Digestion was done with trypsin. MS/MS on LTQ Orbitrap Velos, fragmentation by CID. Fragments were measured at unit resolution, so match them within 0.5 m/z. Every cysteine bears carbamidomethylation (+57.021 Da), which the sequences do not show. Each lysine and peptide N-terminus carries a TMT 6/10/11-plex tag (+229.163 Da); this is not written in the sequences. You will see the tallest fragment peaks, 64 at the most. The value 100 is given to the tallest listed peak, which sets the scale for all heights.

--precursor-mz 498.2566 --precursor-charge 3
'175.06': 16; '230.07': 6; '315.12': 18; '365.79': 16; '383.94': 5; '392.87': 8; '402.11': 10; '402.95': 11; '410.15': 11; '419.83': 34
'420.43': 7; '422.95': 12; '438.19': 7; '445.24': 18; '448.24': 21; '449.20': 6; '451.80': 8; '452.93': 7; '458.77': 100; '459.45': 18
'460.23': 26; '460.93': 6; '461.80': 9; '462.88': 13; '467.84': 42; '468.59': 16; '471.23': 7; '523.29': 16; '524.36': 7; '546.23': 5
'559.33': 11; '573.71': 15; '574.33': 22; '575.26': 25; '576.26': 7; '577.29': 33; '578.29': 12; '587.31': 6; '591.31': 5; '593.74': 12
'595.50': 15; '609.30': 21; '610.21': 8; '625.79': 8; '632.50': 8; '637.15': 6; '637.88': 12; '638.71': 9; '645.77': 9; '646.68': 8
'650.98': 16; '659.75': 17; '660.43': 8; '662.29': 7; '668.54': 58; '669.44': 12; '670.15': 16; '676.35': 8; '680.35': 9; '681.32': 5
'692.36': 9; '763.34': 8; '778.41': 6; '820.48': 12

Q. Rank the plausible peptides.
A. SGAERADETATR
Confidence: 99%

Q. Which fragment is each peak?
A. 175.06 y1 | 365.79 b5++ | 445.24 b3 | 448.24 y4 | 449.20 y4 M+1 | 458.77 b7++ | 460.23 y8++ | 523.29 b8++ | 573.71 b9++ | 574.33 b4 | 577.29 y5 | 578.29 y5 M+1 | 609.30 b10++ | 650.98 b11-H2O++ | 659.75 b11++ | 692.36 y6 | 763.34 y7

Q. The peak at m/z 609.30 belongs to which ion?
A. m/z 609.30 is labelled b10++, which refers to the first 10 residues (SGAERADETA), charge 2+.

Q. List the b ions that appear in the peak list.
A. b3, b4, b5, b7, b8, b9, b10 and b11.

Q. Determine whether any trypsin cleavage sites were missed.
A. 1 skipped, after R5.

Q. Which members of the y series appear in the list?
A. y1, y4, y5, y6, y7 and y8.